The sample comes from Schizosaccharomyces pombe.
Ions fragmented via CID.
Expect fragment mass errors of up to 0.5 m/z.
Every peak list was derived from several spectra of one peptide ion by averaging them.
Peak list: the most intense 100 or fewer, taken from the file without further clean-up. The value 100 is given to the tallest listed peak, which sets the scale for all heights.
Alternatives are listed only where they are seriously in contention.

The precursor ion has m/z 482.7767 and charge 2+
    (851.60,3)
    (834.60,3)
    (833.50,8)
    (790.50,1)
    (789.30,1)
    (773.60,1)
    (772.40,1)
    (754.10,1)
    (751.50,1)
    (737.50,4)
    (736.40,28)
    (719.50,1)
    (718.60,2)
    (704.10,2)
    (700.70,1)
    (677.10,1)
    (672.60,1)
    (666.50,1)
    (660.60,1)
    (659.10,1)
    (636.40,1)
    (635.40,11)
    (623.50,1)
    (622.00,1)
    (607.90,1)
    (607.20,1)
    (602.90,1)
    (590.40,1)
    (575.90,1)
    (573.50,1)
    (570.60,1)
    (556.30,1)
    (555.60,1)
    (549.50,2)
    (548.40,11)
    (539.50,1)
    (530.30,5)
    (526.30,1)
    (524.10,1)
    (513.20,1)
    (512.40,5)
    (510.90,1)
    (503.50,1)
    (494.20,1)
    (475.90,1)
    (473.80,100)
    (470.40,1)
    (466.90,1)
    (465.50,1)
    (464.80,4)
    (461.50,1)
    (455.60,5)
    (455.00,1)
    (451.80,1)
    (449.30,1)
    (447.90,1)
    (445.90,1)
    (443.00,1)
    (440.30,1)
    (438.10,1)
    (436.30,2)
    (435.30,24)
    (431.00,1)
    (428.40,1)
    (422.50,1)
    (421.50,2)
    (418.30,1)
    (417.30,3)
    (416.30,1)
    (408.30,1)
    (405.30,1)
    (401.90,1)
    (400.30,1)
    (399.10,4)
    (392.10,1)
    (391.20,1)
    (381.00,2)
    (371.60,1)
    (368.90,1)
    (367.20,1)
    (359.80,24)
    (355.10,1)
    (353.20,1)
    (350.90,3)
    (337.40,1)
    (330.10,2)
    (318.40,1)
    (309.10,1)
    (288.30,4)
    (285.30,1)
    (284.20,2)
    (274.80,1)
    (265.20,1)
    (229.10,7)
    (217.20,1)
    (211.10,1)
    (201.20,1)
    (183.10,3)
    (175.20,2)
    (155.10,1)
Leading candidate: IDTSIFLR, probability 99%
Modifications: none; Molecular formula: C44H73N11O13; Monoisotopic mass: 963.5389 Da; From protein: Uncharacterized protein C14G10.02 (SPCC14G10.02, O74415); Protein's organism: Schizosaccharomyces pombe
Fragment ions: 175.20 [y1]; 229.10 [b2]; 288.30 [y2]; 330.10 [b3]; 359.80 [y6-H2O²⁺]; 399.10 [b4-H2O]; 400.30 [b4-H2O isotope]; 435.30 [y3]; 436.30 [y3 isotope]; 473.80 [p-H2O²⁺]; 512.40 [b5-H2O]; 530.30 [b5]; 548.40 [y4]; 549.50 [y4 isotope]; 635.40 [y5]; 636.40 [y5 isotope]; 718.60 [y6-H2O]; 719.50 [y6-H2O isotope]; 736.40 [y6]; 737.50 [y6 isotope]; 833.50 [y7-H2O]; 851.60 [y7]